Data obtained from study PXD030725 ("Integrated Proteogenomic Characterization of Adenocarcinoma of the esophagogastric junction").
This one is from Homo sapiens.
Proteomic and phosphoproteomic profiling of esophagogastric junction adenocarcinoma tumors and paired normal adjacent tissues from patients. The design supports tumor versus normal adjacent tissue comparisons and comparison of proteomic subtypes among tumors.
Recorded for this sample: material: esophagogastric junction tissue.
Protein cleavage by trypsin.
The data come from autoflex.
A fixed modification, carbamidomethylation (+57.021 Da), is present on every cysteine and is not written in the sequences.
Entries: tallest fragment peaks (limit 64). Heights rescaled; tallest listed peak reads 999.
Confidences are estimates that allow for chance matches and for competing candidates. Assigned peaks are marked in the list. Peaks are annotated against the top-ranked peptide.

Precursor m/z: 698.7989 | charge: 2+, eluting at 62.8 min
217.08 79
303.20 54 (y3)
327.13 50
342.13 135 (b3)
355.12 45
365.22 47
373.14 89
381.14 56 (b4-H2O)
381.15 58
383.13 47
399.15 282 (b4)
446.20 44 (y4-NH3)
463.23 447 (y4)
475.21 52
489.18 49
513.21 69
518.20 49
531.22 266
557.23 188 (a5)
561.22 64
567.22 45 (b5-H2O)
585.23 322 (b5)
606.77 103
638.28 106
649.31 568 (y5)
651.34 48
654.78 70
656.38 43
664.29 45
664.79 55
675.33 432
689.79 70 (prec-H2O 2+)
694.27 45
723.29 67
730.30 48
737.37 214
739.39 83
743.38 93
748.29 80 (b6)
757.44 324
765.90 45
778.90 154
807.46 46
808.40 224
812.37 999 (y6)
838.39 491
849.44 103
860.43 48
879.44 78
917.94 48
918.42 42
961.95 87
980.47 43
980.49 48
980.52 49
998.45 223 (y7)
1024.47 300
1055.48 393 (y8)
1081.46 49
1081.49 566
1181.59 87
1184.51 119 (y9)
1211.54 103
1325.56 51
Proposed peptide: (+26.02)-ADEGWYWCGVK
Chance of being right: 85%
Alternative assignments: none in contention
Modified residues: an acetaldehyde adduct on the N-terminus; Monoisotopic mass: 1395.5918 Da; Precursor error: -6.1 ppm; Bonds covered: 7 of 10; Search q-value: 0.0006; Neutral mass: 1395.583 Da; Residues whose order the peaks leave open: A1-D2, G9-K11